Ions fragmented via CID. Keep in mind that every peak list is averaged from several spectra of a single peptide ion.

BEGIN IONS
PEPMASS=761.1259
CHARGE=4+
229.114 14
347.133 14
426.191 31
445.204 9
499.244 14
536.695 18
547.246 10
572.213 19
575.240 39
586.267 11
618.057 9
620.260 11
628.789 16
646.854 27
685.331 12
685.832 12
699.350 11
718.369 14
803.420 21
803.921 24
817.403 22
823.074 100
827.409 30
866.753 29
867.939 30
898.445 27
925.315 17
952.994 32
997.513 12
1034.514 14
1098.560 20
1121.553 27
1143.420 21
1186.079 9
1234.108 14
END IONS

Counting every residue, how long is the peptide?
It has 29 residues.

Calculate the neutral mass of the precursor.
With 1.00728 as the proton mass, (m/z − 1.00728) × 4 = 3040.474 Da.

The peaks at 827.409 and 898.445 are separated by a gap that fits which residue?
Delta = 71.036; match: alanine (A) (residue mass 71.037).

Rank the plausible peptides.
DISQMPQSSYGIEGLSHITVAGALNHGMK - high

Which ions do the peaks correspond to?
y(24)^3 823.074
b(5) 575.240
y(19)^2 952.994
b(4)-18 426.191
y(17)^2 867.939
y(8) 827.409
y(25)^3 866.753
y(9) 898.445
y(22)^2 1121.553
y(16)^2 isotope 803.921
y(16)^2 803.420
y(11) 1098.560
y(24)^2 1234.108
y(20)^2 1034.514
b(2) 229.114
internal-SQM 347.133
y(14)^2 718.369
y(10) 997.513
y(5) 586.267
y(6) 699.350
internal-PQSSYG 620.260
a(5) 547.246